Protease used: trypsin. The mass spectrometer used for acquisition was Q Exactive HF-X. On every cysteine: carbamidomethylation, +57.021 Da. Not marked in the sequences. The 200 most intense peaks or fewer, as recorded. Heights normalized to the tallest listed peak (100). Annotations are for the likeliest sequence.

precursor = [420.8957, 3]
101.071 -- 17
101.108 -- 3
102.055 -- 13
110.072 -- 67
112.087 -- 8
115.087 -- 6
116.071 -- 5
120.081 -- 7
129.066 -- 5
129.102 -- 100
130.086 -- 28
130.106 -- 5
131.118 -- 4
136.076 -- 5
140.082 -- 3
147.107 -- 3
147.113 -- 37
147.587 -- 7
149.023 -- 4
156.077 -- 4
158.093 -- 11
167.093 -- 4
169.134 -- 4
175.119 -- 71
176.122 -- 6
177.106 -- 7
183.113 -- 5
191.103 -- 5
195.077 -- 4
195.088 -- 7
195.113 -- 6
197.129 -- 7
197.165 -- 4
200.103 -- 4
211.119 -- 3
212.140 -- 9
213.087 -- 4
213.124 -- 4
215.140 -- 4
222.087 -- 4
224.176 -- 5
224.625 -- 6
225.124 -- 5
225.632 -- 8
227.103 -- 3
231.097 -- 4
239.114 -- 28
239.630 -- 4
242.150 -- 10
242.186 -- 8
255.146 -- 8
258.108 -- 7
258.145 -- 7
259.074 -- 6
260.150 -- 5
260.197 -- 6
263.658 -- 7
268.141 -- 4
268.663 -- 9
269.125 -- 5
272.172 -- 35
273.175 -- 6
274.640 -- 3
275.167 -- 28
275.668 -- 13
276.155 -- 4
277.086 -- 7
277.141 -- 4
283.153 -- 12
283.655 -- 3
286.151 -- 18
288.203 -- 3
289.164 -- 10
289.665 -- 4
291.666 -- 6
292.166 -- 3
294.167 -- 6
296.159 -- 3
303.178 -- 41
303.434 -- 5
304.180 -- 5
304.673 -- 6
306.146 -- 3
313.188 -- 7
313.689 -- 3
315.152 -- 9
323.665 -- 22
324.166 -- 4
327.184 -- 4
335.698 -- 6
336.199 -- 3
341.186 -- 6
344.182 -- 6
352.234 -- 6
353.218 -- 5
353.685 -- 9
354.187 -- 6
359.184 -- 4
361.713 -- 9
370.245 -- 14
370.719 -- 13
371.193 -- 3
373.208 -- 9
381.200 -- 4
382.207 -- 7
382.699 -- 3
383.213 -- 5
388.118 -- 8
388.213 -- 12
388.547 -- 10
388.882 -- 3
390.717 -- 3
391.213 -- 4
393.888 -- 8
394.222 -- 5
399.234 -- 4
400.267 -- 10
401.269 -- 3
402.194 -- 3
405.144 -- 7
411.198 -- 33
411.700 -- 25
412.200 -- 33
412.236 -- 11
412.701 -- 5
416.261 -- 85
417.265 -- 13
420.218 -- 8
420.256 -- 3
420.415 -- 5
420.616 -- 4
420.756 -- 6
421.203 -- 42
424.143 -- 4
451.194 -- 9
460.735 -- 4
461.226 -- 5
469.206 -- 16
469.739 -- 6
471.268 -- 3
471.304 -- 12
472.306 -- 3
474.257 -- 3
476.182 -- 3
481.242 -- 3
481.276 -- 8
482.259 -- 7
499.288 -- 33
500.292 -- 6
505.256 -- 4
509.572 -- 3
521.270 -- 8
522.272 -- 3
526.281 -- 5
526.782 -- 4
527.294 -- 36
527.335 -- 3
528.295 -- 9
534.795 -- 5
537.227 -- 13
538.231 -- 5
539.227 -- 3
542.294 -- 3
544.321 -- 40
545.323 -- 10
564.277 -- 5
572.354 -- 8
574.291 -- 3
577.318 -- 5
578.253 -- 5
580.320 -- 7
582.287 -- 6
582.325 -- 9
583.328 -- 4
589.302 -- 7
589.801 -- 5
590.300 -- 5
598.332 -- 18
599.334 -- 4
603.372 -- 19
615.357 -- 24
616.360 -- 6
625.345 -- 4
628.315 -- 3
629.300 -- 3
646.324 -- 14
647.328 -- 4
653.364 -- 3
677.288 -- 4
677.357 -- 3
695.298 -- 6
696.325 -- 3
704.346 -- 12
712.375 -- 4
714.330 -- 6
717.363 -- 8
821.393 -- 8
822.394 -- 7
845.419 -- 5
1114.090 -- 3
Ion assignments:
| m/z | ion |
|---|---|
| 175.119 | y1 +R |
| 303.178 | y2 +Q |
| 416.261 | y3 +I |
| 544.321 | y4 +Q |
| 615.357 | y5 +A |
| 242.186 | b2 +KL |
| 370.245 | b3 +Q |
| 499.288 | b4 +E |
| 646.324 | b5 +M[+15.9949] |
| 323.665 | b5 2+ |
| 717.363 | b6 +A |
| 359.184 | b6 2+ |
| 845.419 | b7 +Q |
| 158.093 | y1-NH3 |
| 286.151 | y2-NH3 |
| 399.234 | y3-NH3 |
| 527.294 | y4-NH3 |
| 598.332 | y5-NH3 |
| 224.176 | b2-H2O |
| 352.234 | b3-H2O |
| 353.218 | b3-NH3 |
| 481.276 | b4-H2O |
| 482.259 | b4-NH3 |
| 582.325 | b5-CH4SO |
| 628.315 | b5-H2O |
| 629.300 | b5-NH3 |
| 315.152 | b5-NH3 2+ |
| 653.364 | b6-CH4SO |
| 101.108 | a1 |
| 313.188 | int. AQI |
| 371.193 | int. LQE |
| 405.144 | int. QEM[+15.9949] |
| 476.182 | int. QEM[+15.9949]A |
| 101.071 | imm Q |
| 102.055 | imm E |
| 112.087 | imm R-NH3 |
| 176.122 | y1 isotope |
| 304.180 | y2 isotope |
| 324.166 | b5 2+ isotope |
| 417.265 | y3 isotope |
| 500.292 | b4 isotope |
| 528.295 | y4-NH3 isotope |
| 545.323 | y4 isotope |
| 583.328 | b5-CH4SO isotope |
| 599.334 | y5-NH3 isotope |
| 616.360 | y5 isotope |
| 647.328 | b5 isotope |
Best candidate: KLQEM[+15.9949]AQIQR, probability 99%
Modified residues: oxidation on M5
Theoretical neutral mass: 1259.6656 Da
Error: -0.3 ppm
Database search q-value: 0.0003
Measured neutral mass: 1259.665 Da